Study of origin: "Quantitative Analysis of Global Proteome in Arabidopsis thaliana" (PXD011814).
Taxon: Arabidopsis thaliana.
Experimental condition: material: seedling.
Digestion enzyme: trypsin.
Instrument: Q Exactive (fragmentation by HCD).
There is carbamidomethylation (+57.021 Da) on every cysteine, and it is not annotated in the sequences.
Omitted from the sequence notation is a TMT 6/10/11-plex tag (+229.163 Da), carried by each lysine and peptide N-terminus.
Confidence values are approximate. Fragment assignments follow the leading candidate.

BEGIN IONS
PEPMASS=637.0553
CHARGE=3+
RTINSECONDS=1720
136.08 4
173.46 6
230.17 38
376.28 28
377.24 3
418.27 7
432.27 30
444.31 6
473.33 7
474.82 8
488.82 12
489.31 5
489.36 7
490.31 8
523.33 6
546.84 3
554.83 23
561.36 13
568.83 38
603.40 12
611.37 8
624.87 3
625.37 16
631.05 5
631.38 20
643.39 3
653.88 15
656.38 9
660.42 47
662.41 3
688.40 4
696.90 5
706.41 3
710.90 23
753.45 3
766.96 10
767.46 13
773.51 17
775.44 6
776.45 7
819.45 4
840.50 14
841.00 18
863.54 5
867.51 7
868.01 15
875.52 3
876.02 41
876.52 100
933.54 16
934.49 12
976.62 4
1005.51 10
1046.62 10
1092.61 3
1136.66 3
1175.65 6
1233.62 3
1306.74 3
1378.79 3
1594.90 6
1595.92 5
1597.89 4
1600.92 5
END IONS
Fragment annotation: y1 at 376.28, y2 at 489.36, y3 at 603.40, y4 at 660.42, y5 at 773.51, y6 at 933.54, y7 at 1046.62, y8 at 1175.65, y9 2+ at 766.96, b1 at 377.24, b3 at 863.54, b3 2+ at 432.27, b4 at 976.62, b4 2+ at 488.82, b5 at 1136.66, b5 2+ at 568.83, b6 2+ at 625.37, b7 at 1306.74, b7 2+ at 653.88, b8 2+ at 710.90, y4-NH3 at 643.39, precursor-H2O 3+ at 631.05, precursor-NH3 3+ at 631.38, whole tag at 230.17, y9 2+ isotope at 767.46
Candidates:
1. FKELCIGNLK - 0.60
2. FKELCLGNLK - 0.35
Leucine and isoleucine cannot be told apart here.